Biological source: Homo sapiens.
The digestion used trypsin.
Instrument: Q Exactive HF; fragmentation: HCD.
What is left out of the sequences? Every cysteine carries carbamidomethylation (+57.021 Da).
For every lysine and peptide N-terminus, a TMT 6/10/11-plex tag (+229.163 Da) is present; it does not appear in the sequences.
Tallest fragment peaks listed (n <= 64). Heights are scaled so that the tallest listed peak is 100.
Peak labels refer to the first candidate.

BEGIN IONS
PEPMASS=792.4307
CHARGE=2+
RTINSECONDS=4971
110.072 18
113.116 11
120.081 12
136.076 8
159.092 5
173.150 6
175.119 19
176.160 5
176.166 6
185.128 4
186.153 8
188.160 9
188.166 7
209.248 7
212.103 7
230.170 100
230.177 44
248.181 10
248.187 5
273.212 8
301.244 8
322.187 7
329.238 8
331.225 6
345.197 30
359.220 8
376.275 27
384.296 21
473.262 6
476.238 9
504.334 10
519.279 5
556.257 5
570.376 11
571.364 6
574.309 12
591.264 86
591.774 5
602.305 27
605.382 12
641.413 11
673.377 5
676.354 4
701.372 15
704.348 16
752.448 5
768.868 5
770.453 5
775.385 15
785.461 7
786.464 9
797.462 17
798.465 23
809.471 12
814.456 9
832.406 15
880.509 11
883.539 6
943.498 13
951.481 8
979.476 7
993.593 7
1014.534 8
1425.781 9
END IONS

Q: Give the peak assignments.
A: 376.275: y1 +K | 504.334: y2 +Q | 605.382: y3 +T | 752.448: y4 +F | 809.471: y5 +G | 880.509: y6 +A | 993.593: y7 +I | 345.197: b1 +D | 476.238: b2 +M | 591.264: b3 +D | 704.348: b4 +I | 775.385: b5 +A | 832.406: b6 +G | 979.476: b7 +F | 676.354: a4 | 951.481: a7 | 120.081: immonium F | 230.170: cleaved tag

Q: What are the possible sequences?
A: {"DMDIAGFTQK": "99%"}

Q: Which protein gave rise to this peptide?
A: Unconventional myosin-XVIIIa (MYO18A, Q92614), residues 1506 to 1515.

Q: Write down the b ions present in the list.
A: b1, b2, b3, b4, b5, b6 and b7.

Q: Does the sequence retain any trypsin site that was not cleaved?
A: No, none.